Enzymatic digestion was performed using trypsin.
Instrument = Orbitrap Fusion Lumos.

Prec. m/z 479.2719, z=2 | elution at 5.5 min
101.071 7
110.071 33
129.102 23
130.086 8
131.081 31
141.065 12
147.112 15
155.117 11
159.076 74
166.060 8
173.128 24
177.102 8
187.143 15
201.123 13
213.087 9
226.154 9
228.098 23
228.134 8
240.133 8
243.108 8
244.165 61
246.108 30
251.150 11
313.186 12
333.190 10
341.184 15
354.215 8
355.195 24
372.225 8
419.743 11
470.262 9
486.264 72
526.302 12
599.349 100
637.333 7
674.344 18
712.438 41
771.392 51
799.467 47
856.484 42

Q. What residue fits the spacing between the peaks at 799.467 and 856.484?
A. Observed 57.017, residue mass 57.021, matched to glycine (G).

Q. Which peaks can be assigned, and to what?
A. Q immonium = 101.071 | y1-H2O+ = 129.102 | y1-NH3+ = 130.086 | a2+ = 131.081 | b2-H2O+ = 141.065 | y1+ = 147.112 | b2+ = 159.076 | SL-CO internal = 173.128 | SL internal = 201.123 | y2-H2O+ = 226.154 | b3-H2O+ = 228.098 | LN internal = 228.134 | NQ internal = 243.108 | y2+ = 244.165 | b3+ = 246.108 | b4-H2O+ = 341.184 | y3-H2O+ = 354.215 | y3-NH3+ = 355.195 | y3+ = 372.225 | y8-H2O++ = 419.743 | prec-H2O++ = 470.262 | y4+ = 486.264 | y5+ = 599.349 | y6+ = 712.438 | y7+ = 799.467 | y8+ = 856.484

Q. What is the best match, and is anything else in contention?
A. TGSLLNQPK
How sure: 0.99

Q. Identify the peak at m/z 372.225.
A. Identity of m/z 372.225: y3+ - the last 3 residues (QPK), charge 1+.

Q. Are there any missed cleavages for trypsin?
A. The peptide contains none.

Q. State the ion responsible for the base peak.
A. The peak at m/z 599.349 is y5+: the last 5 residues (LNQPK), charge 1+.

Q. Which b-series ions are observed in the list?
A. b2 and b3.